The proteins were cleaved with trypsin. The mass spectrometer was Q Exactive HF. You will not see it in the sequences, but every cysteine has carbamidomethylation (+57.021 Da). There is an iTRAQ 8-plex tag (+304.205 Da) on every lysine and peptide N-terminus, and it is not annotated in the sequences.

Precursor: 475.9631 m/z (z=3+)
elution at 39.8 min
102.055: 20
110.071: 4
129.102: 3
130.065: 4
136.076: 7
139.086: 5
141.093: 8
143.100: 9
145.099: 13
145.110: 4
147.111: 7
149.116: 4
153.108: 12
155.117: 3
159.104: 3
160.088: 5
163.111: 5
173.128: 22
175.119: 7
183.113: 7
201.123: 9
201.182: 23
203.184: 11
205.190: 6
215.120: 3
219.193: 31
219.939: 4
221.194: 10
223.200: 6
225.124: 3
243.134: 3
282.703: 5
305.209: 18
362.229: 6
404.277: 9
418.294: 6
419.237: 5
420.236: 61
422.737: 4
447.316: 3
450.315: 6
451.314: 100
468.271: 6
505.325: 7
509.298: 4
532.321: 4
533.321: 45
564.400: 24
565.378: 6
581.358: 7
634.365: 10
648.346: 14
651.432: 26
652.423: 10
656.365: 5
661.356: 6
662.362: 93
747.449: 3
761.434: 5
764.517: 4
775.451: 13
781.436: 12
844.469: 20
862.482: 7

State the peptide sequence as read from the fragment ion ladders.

Neutral precursor mass: 1424.867 Da, from m/z 475.9631 at charge 3+.

y ions, from the C-terminus, starting at water plus a proton (19.018):
y1 451.314: +432.296 = K(+304.21)
y2 564.400: +113.086 = L/I
y3 651.432: +87.032 = S
y4 764.517: +113.085 = L/I
Remainder from the last y ion to MH+: 661.36 = a gap that this step does not resolve

The b ions, taken from the N-terminus, build up from a proton (1.007):
b1 420.236: +419.229 = D with the terminal +304.21
b2 533.321: +113.085 = L/I
b3 662.362: +129.041 = E
b4 775.451: +113.089 = L/I
b5 862.482: +87.031 = S
Last b ion to MH+ minus water: 545.38 = perhaps K(+304.21) + L/I (order unknown)

DLELSLK matches; calculated mass 1424.870 Da. The steps do not tell L from I, so the letters chosen there are not shown by the ladders.

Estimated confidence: good, 90%
Other contenders: DLELSIK - speculative, 10%
What each peak is (best match):
451.314  y1 +K
564.400  y2 +L
282.703  y2++
651.432  y3 +S
764.517  y4 +L
420.236  b1 +D
533.321  b2 +L
662.362  b3 +E
775.451  b4 +L
862.482  b5 +S
844.469  b5-H2O
505.325  a2
634.365  a3
747.449  a4
173.128  int(LS-CO)
183.113  int(LS-H2O)
201.123  int(LS)
225.124  int(LE-H2O)
243.134  int(LE)
102.055  imm E
305.209  intact tag